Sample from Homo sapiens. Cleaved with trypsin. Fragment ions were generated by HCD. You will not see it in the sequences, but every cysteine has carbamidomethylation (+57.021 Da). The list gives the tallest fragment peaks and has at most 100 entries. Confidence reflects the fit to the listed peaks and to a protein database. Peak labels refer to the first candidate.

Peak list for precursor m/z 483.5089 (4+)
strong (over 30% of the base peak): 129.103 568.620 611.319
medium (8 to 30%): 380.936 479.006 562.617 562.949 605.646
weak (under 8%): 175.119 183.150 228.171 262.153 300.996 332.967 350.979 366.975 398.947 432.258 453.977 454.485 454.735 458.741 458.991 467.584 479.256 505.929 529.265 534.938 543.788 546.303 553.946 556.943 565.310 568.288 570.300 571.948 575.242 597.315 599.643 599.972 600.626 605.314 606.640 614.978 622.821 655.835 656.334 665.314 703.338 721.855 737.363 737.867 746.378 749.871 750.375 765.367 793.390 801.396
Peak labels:
175.119 → y_1+ +R
262.153 → y_2+ +S
432.258 → y_4+ +GL
546.303 → y_5+ +N
746.378 → y_7+ +AE
565.310 → y_10++ +LNR
622.821 → y_11++ +D
467.584 → y_12+++ +R
505.929 → y_13+++ +D
534.938 → y_14+++ +S
568.620 → y_15+++ +T
611.319 → y_16+++ +K
458.741 → y_16++++
228.171 → b_2+ +VK
749.871 → y_13-NH3++
793.390 → y_14-NH3++
479.006 → prec-H2O++++
479.256 → prec-NH3++++
458.991 → y_16++++ 13C
750.375 → y_13-NH3++ 13C
Call: VKTSDRDLNRAENGLSR, high
Mods: none
Formula: C77H135N29O29
Calculated mass: 1929.9980 Da
Error: +4.4 ppm
Bonds covered: 12 of 16
From protein: Cyclic nucleotide-gated channel alpha-3 (CNGA3, Q16281)
Protein positions: 18-34
Species: Homo sapiens
Neutral mass: 1930.006 Da